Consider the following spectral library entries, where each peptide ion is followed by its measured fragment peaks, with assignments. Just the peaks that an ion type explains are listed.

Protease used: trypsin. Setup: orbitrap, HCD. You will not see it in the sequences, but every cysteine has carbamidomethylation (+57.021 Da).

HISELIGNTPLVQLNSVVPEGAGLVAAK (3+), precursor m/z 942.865
130.0859 7 y1-NH3
211.1454 7 internal PL
223.1548 7 a2
227.1035 11 internal PE
251.1514 9 b2
289.1865 6 y3
456.7621 13 y10++
474.2491 11 b9-H2O++
483.2572 8 b9++
525.2617 9 internal PEGAGL
580.3137 13 b5
588.3282 7 b11++
637.8557 6 b12++
686.4107 9 y8
693.3939 26 b6
912.5121 100 y10
965.5027 35 b9
1011.5988 33 y11
1110.6493 11 y12
1175.6310 22 b11
1197.6744 10 y13
1274.7053 21 b12
1311.7130 17 y14
1402.7734 12 b13
1403.7786 16 b13 13C
Probability correct: 99%

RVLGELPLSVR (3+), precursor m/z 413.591
102.0550 11 E immonium
112.0865 4 R-NH3 immonium
158.0919 5 y1-NH3
175.1183 20 y1
187.0703 3 internal GE
187.1067 4 internal SV
286.1808 34 y5++
361.2169 33 y3
426.2794 16 b4
474.3021 33 y4
527.3293 27 a5
555.3224 100 b5
571.3538 70 y5
640.4071 17 a6
668.4033 16 b6
Probability correct: 99%